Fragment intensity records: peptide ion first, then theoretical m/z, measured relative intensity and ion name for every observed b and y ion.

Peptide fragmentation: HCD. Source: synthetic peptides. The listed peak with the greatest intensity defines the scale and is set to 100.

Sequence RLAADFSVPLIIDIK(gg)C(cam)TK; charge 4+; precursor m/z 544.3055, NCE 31
(147.113; 5) y1
(248.160; 3) y2
(270.192; 1) b2
(341.230; 4) b3
(381.201; 5) b7^2
(382.210; 4) y5^2
(408.191; 11) y3
(412.267; 8) b4
(430.735; 1) b8^2
(438.920; 13) y10^3
(439.724; 2) y6^2
(496.266; 2) y7^2
(527.294; 53) b5
(552.808; 6) y8^2
(592.345; 1) b11^2
(609.350; 4) y9^2
(650.329; 15) y4
(657.876; 100) y10^2
(674.362; 19) b6
(707.410; 8) y11^2
(750.926; 2) y12^2
(761.394; 49) b7
(763.413; 12) y5
(860.462; 20) b8
(878.440; 30) y6
(991.524; 35) y7
(1104.608; 24) y8
(1217.692; 4) y9
(1314.745; 2) y10

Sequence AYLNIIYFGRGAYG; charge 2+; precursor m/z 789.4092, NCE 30
(235.108; 40) b2
(239.103; 13) y2
(348.192; 14) b3
(462.235; 28) b4
(575.319; 22) b5
(580.284; 20) y6
(727.352; 30) y7
(890.416; 83) y8
(1003.500; 100) y9
(1116.584; 21) y10
(1230.627; 23) y11
(1339.716; 9) b12
(1343.711; 7) y12

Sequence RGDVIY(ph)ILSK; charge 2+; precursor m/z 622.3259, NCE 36
(147.113; 52) y1
(214.130; 7) b2
(234.145; 94) y2
(329.157; 30) b3
(347.229; 24) y3
(392.673; 41) b6^2
(428.225; 19) b4
(460.313; 6) y4
(541.309; 73) b5
(549.273; 1) b9^2
(703.343; 5) y5
(784.339; 100) b6
(816.427; 3) y6
(897.423; 81) b7
(915.495; 3) y7
(1010.507; 51) b8
(1087.543; 1) y9
(1097.539; 7) b9

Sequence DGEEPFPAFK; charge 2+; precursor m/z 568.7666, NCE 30
(147.113; 7) y1
(173.056; 17) b2
(294.181; 9) y2
(302.098; 34) b3
(353.700; 14) y6^2
(365.218; 4) y3
(431.141; 16) b4
(462.271; 61) y4
(528.194; 2) b5
(609.340; 9) y5
(675.262; 3) b6
(706.392; 100) y6
(835.435; 14) y7
(964.477; 4) y8
(1021.499; 4) y9

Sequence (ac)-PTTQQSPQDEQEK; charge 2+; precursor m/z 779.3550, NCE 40
(147.113; 51) y1
(241.118; 100) b2
(276.155; 33) y2
(342.166; 22) b3
(404.214; 31) y3
(533.257; 54) y4
(648.284; 62) y5
(776.342; 15) y6
(873.395; 100) y7
(960.427; 48) y8

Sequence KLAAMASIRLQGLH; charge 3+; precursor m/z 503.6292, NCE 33
(156.077; 100) y1
(242.186; 6) b2
(269.161; 6) y2
(313.223; 3) b3
(326.182; 8) y3
(384.261; 2) b4
(454.241; 1) y4
(462.275; 3) y8^2
(497.793; 8) y9^2
(515.301; 1) b5
(563.313; 15) y10^2
(567.325; 2) y5
(592.353; 1) b11^2
(598.832; 18) y11^2
(620.863; 6) b12^2
(634.351; 47) y12^2
(677.405; 4) b13^2
(690.893; 20) y13^2
(723.426; 3) y6
(836.510; 2) y7
(923.542; 8) y8
(994.579; 9) y9
(1125.620; 4) y10
(1196.657; 2) y11

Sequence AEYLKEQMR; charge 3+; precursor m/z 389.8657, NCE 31
(175.119; 16) y1
(201.087; 17) b2
(306.159; 7) y2
(346.181; 33) y5^2
(402.723; 18) y6^2
(434.218; 25) y3
(484.255; 13) y7^2
(548.776; 2) y8^2
(563.261; 88) y4
(691.356; 100) y5
(804.440; 27) y6

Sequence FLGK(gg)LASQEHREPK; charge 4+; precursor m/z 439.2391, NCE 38
(147.113; 20) y1
(244.166; 83) y2
(261.160; 28) b2
(333.688; 7) y5^2
(373.208; 8) y3
(462.238; 10) y7^2
(505.754; 71) y8^2
(529.309; 27) y4
(541.273; 100) y9^2
(597.815; 94) y10^2
(666.368; 62) y5
(691.370; 7) b11^2
(718.884; 15) y11^2
(747.395; 11) y12^2
(795.411; 48) y6
(923.469; 29) y7
(1010.501; 28) y8
(1081.538; 19) y9
(1194.623; 17) y10

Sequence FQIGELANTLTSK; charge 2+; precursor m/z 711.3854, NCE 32
(147.113; 2) y1
(234.145; 5) y2
(276.134; 100) b2
(335.193; 11) y3
(389.218; 6) b3
(446.240; 1) b4
(448.277; 7) y4
(549.324; 8) y5
(575.282; 1) b5
(663.367; 12) y6
(734.404; 19) y7
(847.488; 15) y8
(976.531; 6) y9
(1033.552; 46) y10
(1146.636; 41) y11

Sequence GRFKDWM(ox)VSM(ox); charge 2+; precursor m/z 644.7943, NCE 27
(166.053; 49) y1
(214.130; 6) b2
(253.085; 100) y2
(352.154; 22) y3
(361.198; 3) b3
(395.703; 1) b6^2
(469.221; 18) b7^2
(489.293; 21) b4
(499.189; 7) y4
(518.755; 56) b8^2
(562.271; 49) b9^2
(604.320; 66) b5
(685.268; 14) y5
(790.399; 21) b6
(800.295; 1) y6
(937.435; 36) b7
(1036.503; 47) b8
(1075.459; 3) y8
(1123.535; 18) b9